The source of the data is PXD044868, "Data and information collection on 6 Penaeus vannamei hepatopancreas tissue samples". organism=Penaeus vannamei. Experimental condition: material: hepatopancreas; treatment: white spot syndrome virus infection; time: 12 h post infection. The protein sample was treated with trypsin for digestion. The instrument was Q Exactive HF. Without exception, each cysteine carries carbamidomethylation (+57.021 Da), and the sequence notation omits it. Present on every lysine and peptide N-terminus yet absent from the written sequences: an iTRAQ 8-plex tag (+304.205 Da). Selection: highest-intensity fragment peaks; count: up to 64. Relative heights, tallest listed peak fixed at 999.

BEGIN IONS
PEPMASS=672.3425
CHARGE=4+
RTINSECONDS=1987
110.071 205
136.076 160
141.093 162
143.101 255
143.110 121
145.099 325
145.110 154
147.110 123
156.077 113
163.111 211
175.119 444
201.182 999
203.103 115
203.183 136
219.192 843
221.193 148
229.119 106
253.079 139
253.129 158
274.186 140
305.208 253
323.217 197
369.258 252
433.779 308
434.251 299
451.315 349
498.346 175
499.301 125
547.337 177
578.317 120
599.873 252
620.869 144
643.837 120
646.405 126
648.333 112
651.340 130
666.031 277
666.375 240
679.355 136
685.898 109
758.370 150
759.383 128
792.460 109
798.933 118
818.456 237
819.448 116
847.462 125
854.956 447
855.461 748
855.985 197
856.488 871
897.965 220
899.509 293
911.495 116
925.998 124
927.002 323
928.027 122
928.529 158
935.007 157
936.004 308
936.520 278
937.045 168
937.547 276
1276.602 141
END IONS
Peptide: KEECMACSQVPQNLEVR 99%
PTMs: only the fixed ones | Chemical formula: C97[13C]14H188N32[15N]2O36S3 | Cleavages seen: 9 of 16 | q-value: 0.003 | Taxon: Penaeus vannamei | Precursor neutral mass: 2685.341 Da | Order not shown by the fragments: E3-C4, S8-V10, P11-E15
Annotation: y1 at 175.119; y2 at 274.186; b1++ at 369.258; b2++ at 433.779; b4++ at 578.317; b5++ at 643.837; b6++ at 679.355; b7++ at 759.383; y7 at 855.461; y8-H2O at 936.520